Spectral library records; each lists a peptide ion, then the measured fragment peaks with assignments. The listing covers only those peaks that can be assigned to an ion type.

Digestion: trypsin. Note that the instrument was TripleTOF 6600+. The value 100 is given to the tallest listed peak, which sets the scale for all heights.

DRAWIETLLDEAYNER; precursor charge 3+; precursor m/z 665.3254
[175.117,10] = y1
[215.139,7] = internal TL
[227.175,7] = internal LL
[229.117,7] = internal LD
[427.719,24] = b7-18(2+)
[436.719,14] = b7(2+)
[529.255,24] = b4
[581.265,38] = y4
[642.338,24] = b5
[652.302,45] = y5
[763.337,7] = y6-18
[771.383,21] = b6
[781.345,52] = y6
[854.404,31] = b7-18
[872.426,100] = b7
[878.369,17] = y7-18
[896.378,96] = y7
[985.512,56] = b8
[991.442,14] = y8-18
[1009.473,42] = y8
[1070.607,7] = a9
[1098.616,10] = b9
[1213.636,17] = b10
[1413.707,7] = b12
Est. probability: 99%

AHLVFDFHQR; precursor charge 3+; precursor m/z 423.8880
[110.071,9] = Imm-H
[120.082,21] = Imm-F
[181.108,18] = a2
[185.165,8] = internal LV-28
[209.104,45] = b2
[213.158,8] = internal LV
[220.623,10] = y3(2+)
[303.174,16] = y2
[322.187,19] = b3
[421.262,7] = b4
[440.237,16] = y3
[474.739,18] = y7(2+)
[587.310,31] = y4
[683.346,32] = b6
[702.328,16] = y5
[831.405,3] = y6-18
[849.402,39] = y6
[948.458,4] = y7
[1061.550,34] = y8
[1198.612,27] = y9
[1269.653,100] = prec
Est. probability: 99%

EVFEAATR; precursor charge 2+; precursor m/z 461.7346
[120.081,16] = Imm-F
[201.125,46] = a2
[211.108,5] = b2-18
[229.116,21] = b2
[276.164,9] = y2
[347.205,23] = y3
[347.679,18] = y6(2+)
[358.173,18] = b3-18
[418.240,62] = y4
[487.216,18] = b4-18
[529.264,5] = y5-18
[547.284,50] = y5
[558.261,6] = b5-18
[676.342,7] = y6-18
[694.345,100] = y6
Est. probability: 99%